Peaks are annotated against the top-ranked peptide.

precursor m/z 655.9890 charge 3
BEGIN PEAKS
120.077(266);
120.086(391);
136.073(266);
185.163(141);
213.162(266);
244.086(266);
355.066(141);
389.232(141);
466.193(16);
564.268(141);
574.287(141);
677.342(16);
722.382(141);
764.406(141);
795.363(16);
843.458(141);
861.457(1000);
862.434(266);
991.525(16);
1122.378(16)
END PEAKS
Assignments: y4 564.268; y5 677.342; y6 764.406; y7 861.457; b2 244.086; b7 795.363; y7-H2O 843.458; y8-NH3 991.525; F immonium 120.077; Y immonium 136.073
Match: DQIGSFFYFPSLNFQR
Confidence in the match: 0.90
Modified residues: none | Elemental formula: C94H128N22O25 | Backbone bonds with an ion: 6 of 15 | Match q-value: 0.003 | Measured neutral mass: 1964.945 Da | Residues the ladder does not order: D1-Q2, I3-F7, Y8-F9, N13-R16

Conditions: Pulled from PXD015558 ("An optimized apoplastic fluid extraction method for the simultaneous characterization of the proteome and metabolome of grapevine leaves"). The sample originates from Vitis vinifera. Conditions of this sample: material: leaf apoplastic fluid; extract: apoplastic proteins, methanol/ammonium acetate precipitated, in-gel trypsin digest. Digest: trypsin. Analysis was carried out on TripleTOF 6600.